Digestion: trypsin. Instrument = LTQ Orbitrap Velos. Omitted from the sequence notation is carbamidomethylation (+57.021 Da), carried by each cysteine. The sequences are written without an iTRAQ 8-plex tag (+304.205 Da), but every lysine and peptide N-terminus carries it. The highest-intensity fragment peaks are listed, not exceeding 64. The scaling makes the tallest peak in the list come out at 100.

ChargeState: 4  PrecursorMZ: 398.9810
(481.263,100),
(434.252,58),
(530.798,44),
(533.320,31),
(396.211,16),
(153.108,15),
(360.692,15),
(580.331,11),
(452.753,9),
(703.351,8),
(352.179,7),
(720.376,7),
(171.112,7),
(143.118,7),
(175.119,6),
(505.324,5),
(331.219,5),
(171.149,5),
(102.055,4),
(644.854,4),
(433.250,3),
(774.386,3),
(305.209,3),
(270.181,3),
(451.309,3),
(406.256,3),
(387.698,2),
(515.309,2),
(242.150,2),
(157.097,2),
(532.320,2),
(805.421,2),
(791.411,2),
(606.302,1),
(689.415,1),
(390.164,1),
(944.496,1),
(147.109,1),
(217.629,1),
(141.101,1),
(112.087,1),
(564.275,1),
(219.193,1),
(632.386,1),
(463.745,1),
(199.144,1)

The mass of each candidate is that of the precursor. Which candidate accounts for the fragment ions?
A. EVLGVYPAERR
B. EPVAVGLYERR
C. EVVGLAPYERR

C: EVVGLAPYERR. A count of matched b and y ions gives 8 for A, 4 for B and 14 for C.

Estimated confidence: 99%
Marked peaks:
y(8)^2 481.263
b(1) 434.252
y(9)^2 530.798
b(2) 533.320
y(6)^2 396.211
y(5)^2 360.692
y(10)^2 580.331
y(7)^2 452.753
y(5)-NH3 703.351
y(5)-NH3^2 352.179
y(5) 720.376
internal GL 171.112
internal GL-CO 143.118
y(1) 175.119
a(2) 505.324
y(2) 331.219
internal VV-CO 171.149
E immonium 102.055
y(6)-NH3 774.386
cleaved tag 305.209
internal VGL 270.181
a(1) 406.256
y(6)-NH3^2 387.698
b(2)-H2O 515.309
internal GLA 242.150
internal VG 157.097
y(6) 791.411
y(4)-NH3 606.302
b(4) 689.415
internal PYE 390.164
y(8)-NH3 944.496
R-NH3 immonium 112.087
b(3) 632.386
internal VV 199.144